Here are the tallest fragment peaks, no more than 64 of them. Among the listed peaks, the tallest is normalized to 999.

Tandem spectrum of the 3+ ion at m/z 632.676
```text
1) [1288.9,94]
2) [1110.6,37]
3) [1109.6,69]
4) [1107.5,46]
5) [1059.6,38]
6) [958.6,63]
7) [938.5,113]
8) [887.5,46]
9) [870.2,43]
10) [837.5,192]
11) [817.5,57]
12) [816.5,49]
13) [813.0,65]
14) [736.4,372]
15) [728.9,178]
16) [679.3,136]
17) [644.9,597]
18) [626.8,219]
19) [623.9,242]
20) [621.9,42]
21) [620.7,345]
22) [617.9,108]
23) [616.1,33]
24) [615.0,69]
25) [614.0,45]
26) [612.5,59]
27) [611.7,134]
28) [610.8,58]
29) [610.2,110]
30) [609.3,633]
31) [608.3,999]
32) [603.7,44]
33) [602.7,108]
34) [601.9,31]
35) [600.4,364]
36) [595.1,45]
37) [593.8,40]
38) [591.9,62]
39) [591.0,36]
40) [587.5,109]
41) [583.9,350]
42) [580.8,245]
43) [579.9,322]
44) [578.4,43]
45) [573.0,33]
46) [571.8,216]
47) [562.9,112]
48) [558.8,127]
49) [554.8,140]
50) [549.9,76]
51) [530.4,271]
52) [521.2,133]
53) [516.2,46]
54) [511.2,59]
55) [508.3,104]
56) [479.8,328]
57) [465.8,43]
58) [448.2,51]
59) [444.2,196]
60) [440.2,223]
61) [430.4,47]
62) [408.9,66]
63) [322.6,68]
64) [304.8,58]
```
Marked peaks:
440.2	y4
511.2	y5
608.3	y6
304.8	y6++
679.3	y7
736.4	y8
837.5	y9
938.5	y10
322.6	b3++
816.5	b5
408.9	b5++
887.5	b6
444.2	b6++
958.6	b7
479.8	b7++
1059.6	b8
530.4	b8++
644.9	b11++
728.9	b13++
813.0	b15++
617.9	y14-H2O++
521.2	b8-H2O++
571.8	b9-H2O++
600.4	b10-H2O++
Sequences that fit:
1. (tmt)-REETAAATTGAPAPAPR [0.99]
Molecular formula: C77[13C]4H135N24[15N]O27; Monoisotopic mass: 1895.0064 Da; Share of listed intensity explained: 52%; Backbone bonds with an ion: 11 of 16; Taxon: Paratrimastix pyriformis; Residues whose order the peaks leave open: R1-E3, T4-A5, P14-A15, P16-R17

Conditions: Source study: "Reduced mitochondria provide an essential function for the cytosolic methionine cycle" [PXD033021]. Species: Paratrimastix pyriformis. Sample conditions: material: cells; tmt channels: differential centrifugation subcellular fractions (LOPIT). Protease for the digest: trypsin. Setup: Orbitrap Fusion, CID. Fragment m/z values are accurate only to about 0.5.